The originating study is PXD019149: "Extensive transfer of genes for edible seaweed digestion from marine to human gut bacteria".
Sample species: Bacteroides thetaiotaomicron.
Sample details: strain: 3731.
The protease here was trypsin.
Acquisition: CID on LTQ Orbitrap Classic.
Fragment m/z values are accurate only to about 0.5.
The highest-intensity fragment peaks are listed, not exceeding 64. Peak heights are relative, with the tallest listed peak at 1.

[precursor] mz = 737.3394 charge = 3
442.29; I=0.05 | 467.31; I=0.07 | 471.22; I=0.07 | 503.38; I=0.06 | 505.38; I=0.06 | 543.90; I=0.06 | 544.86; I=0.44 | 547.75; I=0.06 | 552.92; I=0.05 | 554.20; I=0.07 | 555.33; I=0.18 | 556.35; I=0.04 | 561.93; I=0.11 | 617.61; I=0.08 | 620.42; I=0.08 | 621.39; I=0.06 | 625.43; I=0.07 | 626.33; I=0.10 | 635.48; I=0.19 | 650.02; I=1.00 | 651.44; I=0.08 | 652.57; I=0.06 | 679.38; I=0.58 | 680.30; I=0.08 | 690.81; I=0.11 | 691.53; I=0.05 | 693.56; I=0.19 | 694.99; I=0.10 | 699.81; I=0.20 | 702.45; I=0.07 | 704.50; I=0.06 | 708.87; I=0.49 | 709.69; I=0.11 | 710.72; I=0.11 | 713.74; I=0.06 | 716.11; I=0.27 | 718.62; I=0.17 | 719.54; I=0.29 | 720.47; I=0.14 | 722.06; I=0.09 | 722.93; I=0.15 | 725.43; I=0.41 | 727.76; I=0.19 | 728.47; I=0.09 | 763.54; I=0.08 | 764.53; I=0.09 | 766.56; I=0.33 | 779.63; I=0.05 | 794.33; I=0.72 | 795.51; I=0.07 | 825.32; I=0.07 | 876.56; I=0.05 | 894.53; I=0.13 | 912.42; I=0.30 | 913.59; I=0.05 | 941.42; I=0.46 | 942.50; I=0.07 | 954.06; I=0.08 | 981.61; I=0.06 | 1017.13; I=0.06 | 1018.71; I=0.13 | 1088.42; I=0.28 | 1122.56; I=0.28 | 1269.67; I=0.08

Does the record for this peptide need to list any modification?
Yes. Modification list: oxidation on M13.

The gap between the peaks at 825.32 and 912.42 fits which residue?
Difference 87.10, in line with serine (S) (residue mass 87.03).

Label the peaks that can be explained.
y3 467.31 | y7++ 471.22 | b10++ 505.38 | y8++ 544.86 | b11-H2O++ 552.92 | b11++ 561.93 | b6 625.43 | b12-H2O++ 626.33 | b12++ 635.48 | y10++ 650.02 | y5 679.38 | y5 isotope 680.30 | y11++ 693.56 | b13-H2O++ 699.81 | b13++ 708.87 | b14++ 766.56 | y6 794.33 | y6 isotope 795.51 | b8 825.32 | b9 912.42 | b9 isotope 913.59 | y7 941.42 | y7 isotope 942.50 | b17++ 954.06 | b18++ 1018.71 | y8 1088.42 | b11 1122.56 | b12 1269.67

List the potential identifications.
STADHIISSPLFM(ox)DPDYER - very strong